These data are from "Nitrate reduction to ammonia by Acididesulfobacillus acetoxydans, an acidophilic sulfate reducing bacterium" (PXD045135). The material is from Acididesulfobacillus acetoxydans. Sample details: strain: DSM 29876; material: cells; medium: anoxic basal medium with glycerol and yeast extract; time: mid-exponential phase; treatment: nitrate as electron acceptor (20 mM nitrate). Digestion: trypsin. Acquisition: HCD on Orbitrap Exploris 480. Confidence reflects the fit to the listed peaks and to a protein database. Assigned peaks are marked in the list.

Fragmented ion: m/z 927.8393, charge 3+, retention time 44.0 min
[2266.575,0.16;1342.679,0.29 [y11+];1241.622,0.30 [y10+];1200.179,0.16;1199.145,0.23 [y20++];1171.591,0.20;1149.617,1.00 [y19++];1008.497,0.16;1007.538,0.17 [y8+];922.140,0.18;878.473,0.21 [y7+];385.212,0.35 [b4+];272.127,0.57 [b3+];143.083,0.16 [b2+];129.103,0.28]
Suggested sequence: AAEIVPIKNFLDKTAYETFVNELR (probable)
Modifications: none
Formula: C128H201N31O38
Calculated mass: 2780.4749 Da
Precursor mass error: +7.6 ppm
Backbone bonds with an ion: 8 of 23
Protein: PTS system mannitol-specific EIICB component (DEACI_0764, A0A8S0XB68)
Location: 456-479
Protein's organism: Acididesulfobacillus acetoxydans
Observed mass: 2780.496 Da
Residues the ladder does not order: P6-K13, A15-Y16, T18-R24